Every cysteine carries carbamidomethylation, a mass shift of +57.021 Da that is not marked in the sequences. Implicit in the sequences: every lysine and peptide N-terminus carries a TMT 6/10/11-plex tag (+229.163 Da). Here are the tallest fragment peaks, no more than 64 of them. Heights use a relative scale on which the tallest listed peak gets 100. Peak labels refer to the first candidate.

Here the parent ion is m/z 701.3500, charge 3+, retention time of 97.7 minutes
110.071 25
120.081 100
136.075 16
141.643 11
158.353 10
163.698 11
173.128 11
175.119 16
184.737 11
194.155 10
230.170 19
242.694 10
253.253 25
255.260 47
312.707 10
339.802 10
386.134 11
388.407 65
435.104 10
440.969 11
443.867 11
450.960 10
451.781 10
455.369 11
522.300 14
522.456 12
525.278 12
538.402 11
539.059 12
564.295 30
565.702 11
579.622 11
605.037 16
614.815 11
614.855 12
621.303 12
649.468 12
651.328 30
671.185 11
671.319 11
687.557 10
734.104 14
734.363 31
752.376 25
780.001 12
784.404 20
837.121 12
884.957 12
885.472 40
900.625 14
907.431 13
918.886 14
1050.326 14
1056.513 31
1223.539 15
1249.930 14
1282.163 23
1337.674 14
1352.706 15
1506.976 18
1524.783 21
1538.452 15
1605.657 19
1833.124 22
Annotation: 175.119 y1, 671.319 y6, 784.404 y7, 1056.513 y10, 564.295 b3, 651.328 b4, 752.376 b5, 734.363 b5-H2O, 110.071 H immonium, 120.081 F immonium, 136.075 Y immonium, 230.170 intact tag
Proposed peptide: GYNSTFFGNTLQSGSHR, 0.90
Mods: only the fixed ones
Elemental formula: C89[13C]4H137N26[15N]O29
Calculated monoisotopic mass: 2101.0180 Da
Precursor error: +4.8 ppm
Bond coverage: 7 of 16
From protein: Uncharacterized protein (MGAL_10B025050, A0A8B6DXL8)
Location: 149-165
Organism: Mytilus galloprovincialis
Neutral mass: 2101.028 Da
Residues the ladder does not order: G1-N3, G8-T10, Q12-H16

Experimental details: Species of origin: Mytilus galloprovincialis. Experimental condition: run type: fraction series; material: hemocytes; tmt mix: 5 control and 5 Vibrio splendidus infected pools; fraction: high pH fraction 8. The proteins were cleaved with trypsin. The data come from LTQ Orbitrap Elite.